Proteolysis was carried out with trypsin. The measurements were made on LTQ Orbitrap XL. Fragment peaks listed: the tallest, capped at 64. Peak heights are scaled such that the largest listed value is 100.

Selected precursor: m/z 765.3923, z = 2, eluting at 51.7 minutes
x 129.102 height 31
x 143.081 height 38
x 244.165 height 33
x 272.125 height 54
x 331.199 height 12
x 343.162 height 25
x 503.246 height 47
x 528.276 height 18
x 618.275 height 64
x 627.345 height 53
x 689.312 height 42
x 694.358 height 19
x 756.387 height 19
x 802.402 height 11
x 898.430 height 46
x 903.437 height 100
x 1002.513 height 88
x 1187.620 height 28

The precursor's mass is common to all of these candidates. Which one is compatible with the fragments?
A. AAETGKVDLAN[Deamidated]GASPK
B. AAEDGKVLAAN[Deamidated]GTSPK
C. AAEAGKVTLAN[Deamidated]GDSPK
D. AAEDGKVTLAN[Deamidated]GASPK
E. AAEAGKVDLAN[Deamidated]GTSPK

AAEAGKVTLAN[Deamidated]GDSPK, choice C. Matches (b and y ions) = 5 for A, 5 for B, 15 for C, 5 for D and 11 for E.

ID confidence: 99%
Ion assignments: 129.102 is y1-H2O, 143.081 is b2, 244.165 is y2, 272.125 is b3, 331.199 is y3, 343.162 is b4, 503.246 is y5, 528.276 is b6, 618.275 is y6, 627.345 is b7, 689.312 is y7, 694.358 is y14^2, 756.387 is precursor-H2O^2, 802.402 is y8, 903.437 is y9, 1002.513 is y10, 1187.620 is y12